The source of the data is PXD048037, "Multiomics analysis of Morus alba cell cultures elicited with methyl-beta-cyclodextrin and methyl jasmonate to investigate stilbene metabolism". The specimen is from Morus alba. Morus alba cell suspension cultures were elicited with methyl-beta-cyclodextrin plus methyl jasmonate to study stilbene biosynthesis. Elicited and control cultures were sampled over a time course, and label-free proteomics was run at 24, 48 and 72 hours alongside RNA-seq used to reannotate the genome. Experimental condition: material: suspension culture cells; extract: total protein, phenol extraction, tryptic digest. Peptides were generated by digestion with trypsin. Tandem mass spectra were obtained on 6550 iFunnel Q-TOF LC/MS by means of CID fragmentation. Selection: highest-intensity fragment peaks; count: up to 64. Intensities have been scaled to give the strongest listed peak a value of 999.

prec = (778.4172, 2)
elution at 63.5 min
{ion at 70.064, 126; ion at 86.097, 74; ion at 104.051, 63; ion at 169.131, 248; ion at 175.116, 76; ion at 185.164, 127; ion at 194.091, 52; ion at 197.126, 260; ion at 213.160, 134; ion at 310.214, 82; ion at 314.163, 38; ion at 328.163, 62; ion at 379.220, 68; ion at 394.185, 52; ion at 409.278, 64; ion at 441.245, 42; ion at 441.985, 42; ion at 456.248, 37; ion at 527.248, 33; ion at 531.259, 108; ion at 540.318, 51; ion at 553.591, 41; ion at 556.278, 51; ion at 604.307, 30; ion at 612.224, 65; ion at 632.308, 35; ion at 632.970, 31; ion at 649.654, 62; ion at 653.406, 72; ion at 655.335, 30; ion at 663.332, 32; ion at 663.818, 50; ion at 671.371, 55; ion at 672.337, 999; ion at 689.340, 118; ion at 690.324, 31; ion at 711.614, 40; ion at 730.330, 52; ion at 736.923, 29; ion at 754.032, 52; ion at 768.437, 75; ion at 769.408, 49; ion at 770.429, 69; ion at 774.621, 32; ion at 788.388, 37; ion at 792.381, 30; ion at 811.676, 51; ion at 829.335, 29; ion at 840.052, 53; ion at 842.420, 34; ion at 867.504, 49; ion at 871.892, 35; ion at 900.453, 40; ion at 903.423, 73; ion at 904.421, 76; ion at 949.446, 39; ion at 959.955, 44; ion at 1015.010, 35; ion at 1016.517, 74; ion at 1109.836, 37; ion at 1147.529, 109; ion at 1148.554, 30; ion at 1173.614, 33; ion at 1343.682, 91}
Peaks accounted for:
175.116: y1
531.259: y4
632.308: y5
689.340: y6
788.388: y7
903.423: y8
1016.517: y9
1343.682: y12
672.337: y12^2+
213.160: b2
310.214: b3
409.278: b4
540.318: b5
653.406: b6
768.437: b7
867.504: b8
663.332: y12-18^2+
663.818: y12-17^2+
185.164: a2
769.408: p-18^2+
197.126: int. PV
556.278: int. PVMLD
70.064: imm. P
86.097: imm. L/I
104.051: imm. M
904.421: y8 M+1
Possible sequences:
* VLPVMLDVGTNNQR (near certain)
Modifications: none; Chemical formula: C66H114N20O21S; Calculated monoisotopic mass: 1554.8188 Da; Intensity explained: 62%; Bonds covered: 10 of 13; Measured neutral mass: 1554.820 Da; Stretches of unproven order: V1-L2, N11-Q13